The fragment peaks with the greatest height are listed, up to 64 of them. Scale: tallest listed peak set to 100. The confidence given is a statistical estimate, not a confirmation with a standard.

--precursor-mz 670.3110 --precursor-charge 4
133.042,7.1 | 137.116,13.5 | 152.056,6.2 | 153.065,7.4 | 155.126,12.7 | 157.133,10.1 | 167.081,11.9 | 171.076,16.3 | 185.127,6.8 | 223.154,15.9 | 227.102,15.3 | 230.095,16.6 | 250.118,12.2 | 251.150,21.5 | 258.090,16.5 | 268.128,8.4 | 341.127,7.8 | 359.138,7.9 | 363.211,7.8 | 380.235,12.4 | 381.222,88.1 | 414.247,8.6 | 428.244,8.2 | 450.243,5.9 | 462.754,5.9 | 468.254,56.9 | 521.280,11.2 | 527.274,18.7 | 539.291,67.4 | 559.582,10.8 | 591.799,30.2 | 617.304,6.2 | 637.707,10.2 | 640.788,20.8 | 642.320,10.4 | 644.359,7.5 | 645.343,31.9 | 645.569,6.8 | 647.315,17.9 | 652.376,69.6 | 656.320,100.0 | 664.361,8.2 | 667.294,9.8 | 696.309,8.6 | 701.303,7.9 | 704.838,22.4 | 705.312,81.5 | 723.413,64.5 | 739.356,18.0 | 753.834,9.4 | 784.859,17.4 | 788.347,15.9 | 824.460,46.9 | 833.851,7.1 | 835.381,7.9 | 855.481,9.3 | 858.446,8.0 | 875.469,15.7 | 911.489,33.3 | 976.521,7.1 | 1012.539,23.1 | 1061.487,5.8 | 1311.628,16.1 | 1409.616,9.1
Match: HIK[Label:13C(6)15N(2)]EEPLS[Phospho]EEEPC[Carbamidomethyl]TSTAIASPEK[Label:13C(6)15N(2)]
Certainty: 99%
Competing matches: none found
Modified residues: a heavy SILAC label on K3, phosphorylation on S8, carbamidomethylation on C13 and a heavy SILAC label on K23
Chemical formula: C97[13C]12H177N24[15N]4O45PS
Calculated mass: 2677.2165 Da
Bonds covered: 15 of 22
Precursor neutral mass: 2677.215 Da
Residues whose order the peaks leave open: H1-I2, K3-E5, P6-L7, S8-E10, P21-E22
Peak labels:
133.042  imm(C(cam))
137.116  y1-H2O
155.126  y1
185.127  b3-H2O^2
223.154  a2
227.102  EP internal
230.095  PC[Carbamidomethyl]-CO internal
251.150  b2
258.090  PC[Carbamidomethyl] internal
341.127  PC[Carbamidomethyl]T-H2O internal
359.138  PC[Carbamidomethyl]T internal
363.211  y3-H2O
381.222  y3
428.244  b7^2
450.243  y4-H2O
462.754  b8-H3PO4^2
468.254  y4
521.280  y5-H2O
527.274  b9-H3PO4^2
539.291  y5
591.799  b10-H3PO4^2
640.788  b10^2
645.343  b5
652.376  y6
656.320  b11-H3PO4^2
696.309  b11-H2O^2
705.312  b11^2
723.413  y7
753.834  b12^2
784.859  b13-H3PO4^2
824.460  y8
833.851  b13^2
835.381  b14-H3PO4^2
855.481  b7
911.489  y9
1012.539  y10
1311.628  b11-H3PO4
1409.616  b11

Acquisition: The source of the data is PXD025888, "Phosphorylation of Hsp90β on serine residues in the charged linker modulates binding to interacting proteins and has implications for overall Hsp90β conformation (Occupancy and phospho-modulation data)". Sample origin: Homo sapiens. Acquisition was done on Orbitrap Fusion.